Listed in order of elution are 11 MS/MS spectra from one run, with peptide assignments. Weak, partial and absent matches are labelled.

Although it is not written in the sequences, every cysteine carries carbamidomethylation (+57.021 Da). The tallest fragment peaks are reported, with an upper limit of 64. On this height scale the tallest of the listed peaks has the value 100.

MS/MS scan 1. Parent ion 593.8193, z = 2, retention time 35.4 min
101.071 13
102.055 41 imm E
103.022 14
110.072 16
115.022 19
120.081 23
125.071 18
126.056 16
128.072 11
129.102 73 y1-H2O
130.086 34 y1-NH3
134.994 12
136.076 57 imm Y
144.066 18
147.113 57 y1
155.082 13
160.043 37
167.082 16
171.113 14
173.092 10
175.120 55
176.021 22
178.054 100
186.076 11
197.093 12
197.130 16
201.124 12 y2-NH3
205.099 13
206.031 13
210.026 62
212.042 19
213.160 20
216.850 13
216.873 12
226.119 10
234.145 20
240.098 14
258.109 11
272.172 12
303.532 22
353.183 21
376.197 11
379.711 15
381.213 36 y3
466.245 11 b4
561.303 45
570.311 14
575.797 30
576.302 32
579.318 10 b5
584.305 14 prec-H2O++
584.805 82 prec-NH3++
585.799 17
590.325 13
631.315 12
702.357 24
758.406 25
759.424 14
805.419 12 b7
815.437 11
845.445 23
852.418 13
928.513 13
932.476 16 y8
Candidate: RPPDLPEYAK as its M+1 isotope, 98%
Bonds covered: 5 of 9; Source protein: Type 1 glutamine amidotransferase domain-containing protein (KB449_15960, A0ABT6TI13); Location: 157-166; Precursor neutral mass: 1185.624 Da (M+1 peak)

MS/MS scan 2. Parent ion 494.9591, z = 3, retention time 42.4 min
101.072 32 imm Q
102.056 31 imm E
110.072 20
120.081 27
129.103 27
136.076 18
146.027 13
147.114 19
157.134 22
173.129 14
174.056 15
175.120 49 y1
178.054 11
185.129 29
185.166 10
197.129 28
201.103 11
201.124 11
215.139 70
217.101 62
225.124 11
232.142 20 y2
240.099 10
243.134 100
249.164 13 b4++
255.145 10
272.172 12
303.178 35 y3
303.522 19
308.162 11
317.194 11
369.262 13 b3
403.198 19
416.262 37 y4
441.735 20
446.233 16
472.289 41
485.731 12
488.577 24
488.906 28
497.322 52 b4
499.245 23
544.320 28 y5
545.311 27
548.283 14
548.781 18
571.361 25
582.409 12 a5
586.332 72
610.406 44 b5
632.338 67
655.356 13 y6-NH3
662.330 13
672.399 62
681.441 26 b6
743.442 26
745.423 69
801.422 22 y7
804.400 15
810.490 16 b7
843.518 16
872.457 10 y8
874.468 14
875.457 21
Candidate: RLVQIAEQQLAGR as its M+1 isotope, 99%
Bonds covered: 10 of 12; Precursor neutral mass: 1481.855 Da (M+1 peak)

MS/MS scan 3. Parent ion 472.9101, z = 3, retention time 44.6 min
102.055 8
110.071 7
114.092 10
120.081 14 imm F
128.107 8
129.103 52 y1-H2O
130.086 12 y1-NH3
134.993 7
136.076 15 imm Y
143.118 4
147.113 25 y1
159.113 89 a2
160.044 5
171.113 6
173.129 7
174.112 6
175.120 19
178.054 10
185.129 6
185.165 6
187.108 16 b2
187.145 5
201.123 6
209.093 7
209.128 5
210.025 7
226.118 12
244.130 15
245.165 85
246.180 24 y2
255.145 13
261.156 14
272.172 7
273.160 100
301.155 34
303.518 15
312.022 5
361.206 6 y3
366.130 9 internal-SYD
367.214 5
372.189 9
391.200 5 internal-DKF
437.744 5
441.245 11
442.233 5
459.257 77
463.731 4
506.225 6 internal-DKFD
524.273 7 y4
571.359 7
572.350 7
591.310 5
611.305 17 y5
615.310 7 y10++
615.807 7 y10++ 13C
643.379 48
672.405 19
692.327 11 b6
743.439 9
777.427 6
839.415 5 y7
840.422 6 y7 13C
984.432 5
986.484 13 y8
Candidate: SVDKFDLSYDVK as its M+1 isotope, 99%
Bonds covered: 9 of 11; Source protein: RNA polymerase sigma factor (DFP98_14420, A0A3D9I080); Location: 73-84; Precursor neutral mass: 1415.708 Da (M+1 peak)

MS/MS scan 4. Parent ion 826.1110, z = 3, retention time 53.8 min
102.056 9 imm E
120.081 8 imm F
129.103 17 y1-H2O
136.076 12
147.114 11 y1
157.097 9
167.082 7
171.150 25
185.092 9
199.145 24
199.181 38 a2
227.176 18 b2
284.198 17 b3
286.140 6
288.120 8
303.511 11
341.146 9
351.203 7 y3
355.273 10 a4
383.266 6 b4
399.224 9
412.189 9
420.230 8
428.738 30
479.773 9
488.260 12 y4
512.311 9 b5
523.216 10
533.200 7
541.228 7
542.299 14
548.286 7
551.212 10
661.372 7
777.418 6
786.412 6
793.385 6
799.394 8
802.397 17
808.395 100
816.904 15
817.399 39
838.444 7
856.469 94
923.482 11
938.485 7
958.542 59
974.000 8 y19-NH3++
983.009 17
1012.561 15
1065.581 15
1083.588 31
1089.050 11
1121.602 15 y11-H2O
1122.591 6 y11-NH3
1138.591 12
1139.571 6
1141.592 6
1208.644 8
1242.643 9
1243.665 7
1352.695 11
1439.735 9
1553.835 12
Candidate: LIGVEPDQ[Deamidated]APTLTEGVPGVIHGFK as its M+1 isotope, 45%; or LIGVEPDQAPTLTEGVPGVIHGFK as its M+2 isotope, 40%
Either deamidation, or the instrument picked a heavier isotope.
Source protein: Tryptophan synthase beta chain (trpB, A0A3D9IM95); Location: 255-278; Precursor neutral mass: 2475.311 Da (M+1 peak)

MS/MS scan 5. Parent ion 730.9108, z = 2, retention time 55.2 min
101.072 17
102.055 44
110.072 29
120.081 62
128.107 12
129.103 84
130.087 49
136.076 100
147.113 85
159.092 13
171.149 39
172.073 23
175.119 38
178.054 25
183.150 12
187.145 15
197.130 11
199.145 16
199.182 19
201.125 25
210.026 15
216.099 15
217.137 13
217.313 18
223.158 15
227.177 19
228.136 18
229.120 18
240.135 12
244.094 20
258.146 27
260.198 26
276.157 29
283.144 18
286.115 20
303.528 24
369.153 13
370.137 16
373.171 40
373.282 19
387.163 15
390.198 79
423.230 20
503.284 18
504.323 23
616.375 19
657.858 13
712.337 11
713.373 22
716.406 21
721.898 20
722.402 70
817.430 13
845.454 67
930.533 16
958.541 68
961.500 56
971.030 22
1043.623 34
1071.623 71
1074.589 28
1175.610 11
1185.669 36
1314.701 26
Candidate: unknown
Precursor neutral mass: 1459.807 Da

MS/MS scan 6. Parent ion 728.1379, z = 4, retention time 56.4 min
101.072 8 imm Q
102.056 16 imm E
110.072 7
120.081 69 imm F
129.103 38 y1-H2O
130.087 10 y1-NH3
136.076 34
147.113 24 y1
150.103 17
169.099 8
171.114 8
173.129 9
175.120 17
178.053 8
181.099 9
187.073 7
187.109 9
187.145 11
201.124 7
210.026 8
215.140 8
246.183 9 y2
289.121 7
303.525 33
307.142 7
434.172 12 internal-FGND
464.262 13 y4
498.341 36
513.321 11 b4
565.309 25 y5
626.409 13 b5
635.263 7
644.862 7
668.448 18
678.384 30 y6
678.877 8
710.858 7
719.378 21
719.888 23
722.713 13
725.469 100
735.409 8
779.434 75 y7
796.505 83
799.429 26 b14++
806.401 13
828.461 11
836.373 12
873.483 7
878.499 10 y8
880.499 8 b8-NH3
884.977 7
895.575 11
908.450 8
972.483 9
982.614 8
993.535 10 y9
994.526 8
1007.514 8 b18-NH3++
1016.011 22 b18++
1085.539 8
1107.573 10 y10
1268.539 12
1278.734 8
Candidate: KVWVIGVDKDQSIEFGNDVTLTSMVK as its M+1 isotope, 90%
Bonds covered: 12 of 25; Source protein: BMP family ABC transporter substrate-binding protein (KB449_10020, A0ABT6TEX5); Location: 290-315; Precursor neutral mass: 2908.522 Da (M+1 peak)

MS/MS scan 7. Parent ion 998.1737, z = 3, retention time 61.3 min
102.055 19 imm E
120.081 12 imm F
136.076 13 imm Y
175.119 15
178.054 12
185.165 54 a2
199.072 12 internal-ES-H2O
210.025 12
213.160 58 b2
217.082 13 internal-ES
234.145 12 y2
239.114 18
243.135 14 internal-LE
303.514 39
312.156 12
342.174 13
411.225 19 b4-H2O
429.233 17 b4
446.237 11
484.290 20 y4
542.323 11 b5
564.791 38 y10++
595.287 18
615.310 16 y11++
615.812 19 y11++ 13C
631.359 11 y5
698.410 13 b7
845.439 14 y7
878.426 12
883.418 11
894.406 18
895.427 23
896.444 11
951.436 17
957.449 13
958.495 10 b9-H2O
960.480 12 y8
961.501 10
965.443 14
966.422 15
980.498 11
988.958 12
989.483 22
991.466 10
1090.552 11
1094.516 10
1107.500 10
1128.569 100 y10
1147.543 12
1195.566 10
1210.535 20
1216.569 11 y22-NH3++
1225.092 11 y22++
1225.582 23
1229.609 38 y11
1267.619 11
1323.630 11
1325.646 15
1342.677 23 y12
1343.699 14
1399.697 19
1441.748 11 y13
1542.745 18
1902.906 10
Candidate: VLESLGVDYIDESEVLTPADDVFHISK as its M+2 isotope, 99%
Bonds covered: 13 of 26; Source protein: Pyridoxal 5'-phosphate synthase subunit PdxS (pdxS, A0ABT6TR61); Location: 91-117; Precursor neutral mass: 2991.499 Da (M+2 peak)

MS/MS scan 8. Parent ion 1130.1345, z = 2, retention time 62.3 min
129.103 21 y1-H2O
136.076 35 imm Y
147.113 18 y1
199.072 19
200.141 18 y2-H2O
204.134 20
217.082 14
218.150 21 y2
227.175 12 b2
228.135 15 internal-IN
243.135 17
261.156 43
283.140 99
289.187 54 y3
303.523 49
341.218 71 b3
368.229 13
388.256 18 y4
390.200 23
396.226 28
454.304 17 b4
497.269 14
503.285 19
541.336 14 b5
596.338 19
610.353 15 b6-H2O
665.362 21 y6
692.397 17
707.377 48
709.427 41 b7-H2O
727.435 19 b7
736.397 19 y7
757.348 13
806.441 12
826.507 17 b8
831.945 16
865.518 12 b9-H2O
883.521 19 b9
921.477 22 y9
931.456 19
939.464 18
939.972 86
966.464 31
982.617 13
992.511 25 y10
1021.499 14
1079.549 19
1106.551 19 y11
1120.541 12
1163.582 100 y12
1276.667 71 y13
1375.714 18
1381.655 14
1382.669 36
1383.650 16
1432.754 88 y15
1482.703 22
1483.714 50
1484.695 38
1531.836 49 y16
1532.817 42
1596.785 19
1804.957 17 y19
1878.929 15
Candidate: IINISSVVGVLGNAGQANYVAAK as its M+1 isotope, 99%
Bonds covered: 18 of 22; Source protein: 3-oxoacyl-[acyl-carrier-protein] reductase (fabG, A0ABT6THG8); Location: 140-162; Precursor neutral mass: 2258.254 Da (M+1 peak)

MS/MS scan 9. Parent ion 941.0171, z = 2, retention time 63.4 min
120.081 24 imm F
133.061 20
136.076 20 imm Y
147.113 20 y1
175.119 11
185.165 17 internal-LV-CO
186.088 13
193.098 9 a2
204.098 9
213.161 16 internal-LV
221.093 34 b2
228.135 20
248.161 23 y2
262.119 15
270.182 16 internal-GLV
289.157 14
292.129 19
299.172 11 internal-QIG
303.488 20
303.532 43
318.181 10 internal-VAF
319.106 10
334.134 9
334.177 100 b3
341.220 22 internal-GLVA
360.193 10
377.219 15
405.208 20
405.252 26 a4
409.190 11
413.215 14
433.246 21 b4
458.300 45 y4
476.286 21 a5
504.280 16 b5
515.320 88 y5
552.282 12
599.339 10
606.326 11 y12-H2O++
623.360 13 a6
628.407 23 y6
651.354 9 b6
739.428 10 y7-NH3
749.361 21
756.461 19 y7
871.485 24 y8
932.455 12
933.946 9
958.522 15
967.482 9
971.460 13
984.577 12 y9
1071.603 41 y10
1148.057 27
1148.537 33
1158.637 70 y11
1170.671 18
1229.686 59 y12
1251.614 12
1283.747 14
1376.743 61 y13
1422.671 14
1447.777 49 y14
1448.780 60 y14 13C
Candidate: YGLVAFASSLDQIGPLTK as its M+1 isotope, 99%
Bonds covered: 15 of 17; Source protein: Glutamyl-tRNA(Gln) amidotransferase subunit A (gatA, A0ABT6TL19); Location: 199-216; Precursor neutral mass: 1880.020 Da (M+1 peak)

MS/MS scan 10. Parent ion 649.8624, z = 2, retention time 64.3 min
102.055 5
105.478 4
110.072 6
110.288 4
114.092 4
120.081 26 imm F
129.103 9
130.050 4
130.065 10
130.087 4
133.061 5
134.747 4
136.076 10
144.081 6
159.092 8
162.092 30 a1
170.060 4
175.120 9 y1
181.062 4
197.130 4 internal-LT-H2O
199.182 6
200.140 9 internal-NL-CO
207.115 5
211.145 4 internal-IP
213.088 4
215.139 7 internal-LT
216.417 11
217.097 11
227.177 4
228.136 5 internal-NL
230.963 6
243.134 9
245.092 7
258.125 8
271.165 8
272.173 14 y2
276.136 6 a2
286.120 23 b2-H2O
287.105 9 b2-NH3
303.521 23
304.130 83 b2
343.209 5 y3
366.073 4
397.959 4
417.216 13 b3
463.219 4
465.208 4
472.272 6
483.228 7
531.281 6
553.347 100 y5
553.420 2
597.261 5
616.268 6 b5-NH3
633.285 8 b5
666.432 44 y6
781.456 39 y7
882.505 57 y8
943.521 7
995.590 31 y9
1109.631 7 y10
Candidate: [Acetyl]-FNLTDIPLAPR, 85%
Bonds covered: 9 of 10; Source protein: Chaperone protein DnaK (dnaK, A0ABT6TL40); Location: 428-438; Precursor neutral mass: 1297.710 Da

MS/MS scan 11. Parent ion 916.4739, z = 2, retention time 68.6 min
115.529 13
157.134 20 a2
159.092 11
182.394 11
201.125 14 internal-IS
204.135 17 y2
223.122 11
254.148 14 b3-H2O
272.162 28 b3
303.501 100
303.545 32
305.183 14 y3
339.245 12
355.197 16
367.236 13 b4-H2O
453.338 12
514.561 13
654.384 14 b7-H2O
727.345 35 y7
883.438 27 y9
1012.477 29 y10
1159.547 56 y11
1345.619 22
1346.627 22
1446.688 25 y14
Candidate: AISLTSVFEGVGAYMTGK as its M+1 isotope, 99%
Bonds covered: 8 of 17; Precursor neutral mass: 1830.933 Da (M+1 peak)

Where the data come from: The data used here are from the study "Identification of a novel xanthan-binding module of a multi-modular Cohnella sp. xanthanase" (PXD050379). Sampled organism(s): Cohnella sp. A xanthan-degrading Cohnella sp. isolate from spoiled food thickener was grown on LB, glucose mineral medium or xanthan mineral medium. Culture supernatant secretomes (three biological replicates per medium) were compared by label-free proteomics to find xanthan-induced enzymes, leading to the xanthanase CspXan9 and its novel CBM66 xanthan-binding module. The sample: strain: 56 VKM B-36720; genome: JAZDQE000000000; material: culture supernatant (secretome); extract: in-gel tryptic digest. Protease: trypsin. For these measurements the instrument was Q Exactive HF and fragmentation was done by HCD.